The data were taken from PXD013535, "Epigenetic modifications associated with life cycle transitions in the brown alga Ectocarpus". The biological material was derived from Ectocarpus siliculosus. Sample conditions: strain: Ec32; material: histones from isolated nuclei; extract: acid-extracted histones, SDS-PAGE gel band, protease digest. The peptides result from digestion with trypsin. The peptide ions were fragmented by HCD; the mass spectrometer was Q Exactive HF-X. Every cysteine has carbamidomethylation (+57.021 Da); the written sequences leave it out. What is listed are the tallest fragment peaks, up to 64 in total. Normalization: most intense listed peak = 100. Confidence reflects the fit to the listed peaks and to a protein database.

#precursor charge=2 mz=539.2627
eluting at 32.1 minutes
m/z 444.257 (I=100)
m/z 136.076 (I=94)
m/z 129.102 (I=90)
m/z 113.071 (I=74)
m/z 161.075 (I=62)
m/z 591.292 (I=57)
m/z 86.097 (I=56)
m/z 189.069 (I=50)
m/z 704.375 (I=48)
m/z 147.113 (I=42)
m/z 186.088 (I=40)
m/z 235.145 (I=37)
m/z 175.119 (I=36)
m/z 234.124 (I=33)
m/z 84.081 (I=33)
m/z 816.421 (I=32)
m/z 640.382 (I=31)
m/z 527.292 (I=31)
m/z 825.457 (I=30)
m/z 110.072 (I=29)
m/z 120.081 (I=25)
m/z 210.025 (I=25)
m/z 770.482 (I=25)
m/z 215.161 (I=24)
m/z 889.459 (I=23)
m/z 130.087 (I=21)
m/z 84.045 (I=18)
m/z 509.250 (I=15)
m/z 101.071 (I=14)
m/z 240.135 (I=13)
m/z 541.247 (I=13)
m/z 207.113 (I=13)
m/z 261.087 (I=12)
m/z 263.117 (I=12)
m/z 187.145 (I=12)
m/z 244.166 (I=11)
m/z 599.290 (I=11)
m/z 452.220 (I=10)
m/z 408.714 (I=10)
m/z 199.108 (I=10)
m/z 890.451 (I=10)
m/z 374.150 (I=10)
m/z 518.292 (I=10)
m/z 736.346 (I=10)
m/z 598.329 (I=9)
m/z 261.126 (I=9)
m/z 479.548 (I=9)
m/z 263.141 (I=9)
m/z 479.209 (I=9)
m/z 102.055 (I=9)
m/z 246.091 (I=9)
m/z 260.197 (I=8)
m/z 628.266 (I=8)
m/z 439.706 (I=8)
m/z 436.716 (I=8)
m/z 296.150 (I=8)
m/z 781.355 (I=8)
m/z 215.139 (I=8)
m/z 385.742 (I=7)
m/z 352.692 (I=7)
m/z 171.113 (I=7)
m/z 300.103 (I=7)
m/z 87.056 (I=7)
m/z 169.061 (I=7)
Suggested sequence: GMGQIM[+15.9949]PTAR - high
Molecular formula: C43H76N14O14S2
Calculated mass: 1076.5107 Da
Error: +0.1 ppm
Matched intensity: 39%
Bonds covered: 6 of 9
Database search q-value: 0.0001
Annotated peaks:
84.045  Imm-Q-17
86.097  Imm-L/I
101.071  Imm-Q
161.075  a2
175.119  y1
189.069  b2
246.091  b3
296.150  y5^2
352.692  y6^2
374.150  b4
436.716  y8-17^2
444.257  y4
527.292  y5-64
591.292  y5
640.382  y6-64
704.375  y6
825.457  y8-64
889.459  y8